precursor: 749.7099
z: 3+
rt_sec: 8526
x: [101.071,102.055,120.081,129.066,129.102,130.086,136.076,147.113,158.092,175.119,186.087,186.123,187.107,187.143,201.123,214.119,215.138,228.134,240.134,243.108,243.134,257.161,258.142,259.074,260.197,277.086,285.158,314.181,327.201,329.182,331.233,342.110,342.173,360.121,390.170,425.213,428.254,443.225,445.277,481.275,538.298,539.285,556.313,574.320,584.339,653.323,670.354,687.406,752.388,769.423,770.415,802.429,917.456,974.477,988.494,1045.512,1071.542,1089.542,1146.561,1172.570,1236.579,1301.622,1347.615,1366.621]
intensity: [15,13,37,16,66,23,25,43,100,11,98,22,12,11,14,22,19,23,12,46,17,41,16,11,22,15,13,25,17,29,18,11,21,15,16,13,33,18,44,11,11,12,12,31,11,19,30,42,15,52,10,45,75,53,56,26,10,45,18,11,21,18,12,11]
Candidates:
1. (cam)-GAGVTLNVLEM(ox)TADDLENALK (low)
Marked peaks:
147.113 y1
260.197 y2
331.233 y3
445.277 y4
574.320 y5
687.406 y6
802.429 y7
917.456 y8
988.494 y9
1089.542 y10
1236.579 y11
186.087 b2
243.108 b3
342.173 b4
443.225 b5
556.313 b6
670.354 b7
769.423 b8
129.102 y1-18
130.086 y1-17
428.254 y4-17
1301.622 y12-64
1347.615 y12-18
425.213 b5-18
538.298 b6-18
653.323 b7-17
752.388 b8-17
158.092 a2
314.181 a4
101.071 internal AG-28
129.066 internal AG
186.123 internal NV-28
187.143 internal TL-28
201.123 internal VT
214.119 internal NV
215.138 internal TL
228.134 internal LN
243.134 internal LE
259.074 internal EM(ox)-18
277.086 internal EM(ox)
327.201 internal LNV
329.182 internal TLN
390.170 internal LEM(ox)
102.055 Imm-E

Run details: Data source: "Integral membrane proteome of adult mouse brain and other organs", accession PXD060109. The sample derives from Mus musculus. Conditions of this sample: genotype: wild type; material: bladder; extract: integral membrane fraction (carbonate-extracted); time: adult. Digest: trypsin.